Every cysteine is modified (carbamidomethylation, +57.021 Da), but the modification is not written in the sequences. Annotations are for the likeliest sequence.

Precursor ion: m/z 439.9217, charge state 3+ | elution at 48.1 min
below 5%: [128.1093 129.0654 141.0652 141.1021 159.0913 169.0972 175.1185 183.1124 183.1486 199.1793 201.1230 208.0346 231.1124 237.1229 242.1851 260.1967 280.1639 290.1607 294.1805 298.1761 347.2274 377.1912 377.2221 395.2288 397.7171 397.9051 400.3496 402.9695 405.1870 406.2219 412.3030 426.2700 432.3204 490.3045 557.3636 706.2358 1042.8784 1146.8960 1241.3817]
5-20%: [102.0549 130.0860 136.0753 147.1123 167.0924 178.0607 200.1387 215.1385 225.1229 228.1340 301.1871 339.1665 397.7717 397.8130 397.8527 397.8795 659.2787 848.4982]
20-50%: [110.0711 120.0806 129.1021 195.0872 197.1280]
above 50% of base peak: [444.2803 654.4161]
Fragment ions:
| m/z | ion |
|---|---|
| 147.1123 | y1 +K |
| 260.1967 | y2 +L |
| 347.2274 | y3 +S |
| 444.2803 | y4 +P |
| 557.3636 | y5 +L |
| 654.4161 | y6 +P |
| 848.4982 | y8 +GH |
| 129.1021 | y1-H2O |
| 130.0860 | y1-NH3 |
| 242.1851 | y2-H2O |
| 426.2700 | y4-H2O |
| 225.1229 | b2-H2O |
| 339.1665 | b3-H2O |
| 102.0549 | a1 |
| 215.1385 | a2 |
| 167.0924 | int(GH-CO) |
| 183.1124 | int(SL-H2O) |
| 195.0872 | int(GH) |
| 200.1387 | int(LN-CO) |
| 201.1230 | int(SL) |
| 228.1340 | int(LN) |
| 280.1639 | int(LPS-H2O) |
| 298.1761 | int(LPS) |
| 395.2288 | int(PLPS) |
| 110.0711 | imm H |
Best match: ELNIGHPLPSLK - confident
Elemental formula: C60H100N16O17; Calculated monoisotopic mass: 1316.7452 Da; Error: -1.5 ppm; Bond coverage: 7 of 11; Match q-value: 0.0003; Source protein: Titin (A0A5K4F423); Position in protein: 7854-7865; Measured neutral mass: 1316.743 Da

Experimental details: Sample species: Schistosoma mansoni. Sample details: material: esophageal fragment of adult worm; time: adult, 45 days after mouse infection. The protease used was trypsin. Instrument used: Q Exactive HF.